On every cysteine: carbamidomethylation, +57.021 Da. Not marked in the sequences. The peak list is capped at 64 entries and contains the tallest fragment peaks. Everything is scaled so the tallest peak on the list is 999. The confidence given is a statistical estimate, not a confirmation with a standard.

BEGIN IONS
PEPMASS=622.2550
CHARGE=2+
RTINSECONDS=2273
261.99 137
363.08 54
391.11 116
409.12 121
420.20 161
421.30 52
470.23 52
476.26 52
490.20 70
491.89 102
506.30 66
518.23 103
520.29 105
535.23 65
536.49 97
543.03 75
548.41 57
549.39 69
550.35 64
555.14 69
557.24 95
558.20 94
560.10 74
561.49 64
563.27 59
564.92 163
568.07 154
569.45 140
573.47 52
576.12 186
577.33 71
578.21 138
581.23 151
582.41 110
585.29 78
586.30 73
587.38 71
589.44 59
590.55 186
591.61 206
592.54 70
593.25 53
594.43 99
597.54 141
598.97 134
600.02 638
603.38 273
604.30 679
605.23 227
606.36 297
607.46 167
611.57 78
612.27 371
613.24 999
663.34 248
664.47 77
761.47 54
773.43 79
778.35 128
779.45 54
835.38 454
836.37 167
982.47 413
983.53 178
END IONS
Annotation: 363.08 [y3], 420.20 [y4], 549.39 [y5], 606.36 [y6], 663.34 [y7], 778.35 [y8], 835.38 [y9], 982.47 [y10], 491.89 [y10²⁺], 261.99 [b2], 409.12 [b3], 581.23 [b5], 391.11 [b3-H2O], 563.27 [b5-H2O], 613.24 [prec-H2O²⁺], 421.30 [y4 iso1], 664.47 [y7 iso1], 779.45 [y8 iso1], 836.37 [y9 iso1], 983.53 [y10 iso1]
Top candidate: CTFGDGGEGSTR 0.99
Modifications: only the fixed ones | Chemical formula: C48H74N16O21S | Calculated monoisotopic mass: 1242.4935 Da | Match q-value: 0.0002 | Protein: Outer membrane beta-barrel domain-containing protein (MXAN_2540, Q1D9B4) | Residues: 113-124

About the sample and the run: Sample origin: Myxococcus xanthus DK 1622. The peptides come from proteins digested with trypsin. For these measurements the instrument was LTQ Orbitrap Velos and fragmentation was done by CID. Fragments were measured at unit resolution, so match them within 0.5 m/z.